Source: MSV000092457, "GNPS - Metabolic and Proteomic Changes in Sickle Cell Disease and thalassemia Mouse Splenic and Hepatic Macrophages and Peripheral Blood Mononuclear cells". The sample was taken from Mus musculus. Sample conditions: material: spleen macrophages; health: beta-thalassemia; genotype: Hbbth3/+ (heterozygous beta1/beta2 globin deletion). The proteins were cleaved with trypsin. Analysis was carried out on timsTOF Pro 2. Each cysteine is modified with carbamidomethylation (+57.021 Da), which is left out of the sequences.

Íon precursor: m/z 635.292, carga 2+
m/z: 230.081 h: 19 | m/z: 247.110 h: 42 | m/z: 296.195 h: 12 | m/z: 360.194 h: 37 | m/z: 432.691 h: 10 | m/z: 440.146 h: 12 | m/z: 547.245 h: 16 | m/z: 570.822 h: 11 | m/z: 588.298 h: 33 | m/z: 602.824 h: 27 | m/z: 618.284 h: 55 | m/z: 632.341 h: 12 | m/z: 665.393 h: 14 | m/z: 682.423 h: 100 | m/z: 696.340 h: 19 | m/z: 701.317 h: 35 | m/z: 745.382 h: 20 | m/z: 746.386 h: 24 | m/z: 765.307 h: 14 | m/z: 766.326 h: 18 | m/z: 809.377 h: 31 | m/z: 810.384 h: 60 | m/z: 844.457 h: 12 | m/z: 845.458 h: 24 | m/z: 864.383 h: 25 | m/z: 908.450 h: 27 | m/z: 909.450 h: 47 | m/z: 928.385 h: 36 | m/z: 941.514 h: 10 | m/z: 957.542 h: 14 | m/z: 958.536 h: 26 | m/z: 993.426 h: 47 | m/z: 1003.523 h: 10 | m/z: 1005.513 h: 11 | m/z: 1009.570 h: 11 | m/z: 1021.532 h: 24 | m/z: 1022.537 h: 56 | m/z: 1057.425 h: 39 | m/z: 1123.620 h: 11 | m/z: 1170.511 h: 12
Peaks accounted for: 547.245 -> y4, 618.284 -> y5, 928.385 -> y7, 1057.425 -> y8, 1170.511 -> y9, 701.317 -> y6-CH4SO, 864.383 -> y7-CH4SO, 993.426 -> y8-CH4SO, 588.298 -> b5-CH4SO
Call: VLEYM[+15.9949]AENER (near certain, 99%)
Modified residues: oxidation on M5
Calculated monoisotopic mass: 1268.5707 Da
Share of listed intensity explained: 28%
Backbone bonds with an ion: 5 of 9
Protein: CCAAT/enhancer-binding protein epsilon (Cebpe, Q6PZD9)
Stretches of unproven order: Y4-M5, E7-R10
Likely co-fragmented peptide: VM[+15.9949]LVNSM[+15.9949]NTVK, charge 2, m/z 634.32; its peaks: 247.110 -> b2, 360.194 -> b3, 809.377 -> y7, 908.450 -> y8, 1021.532 -> y9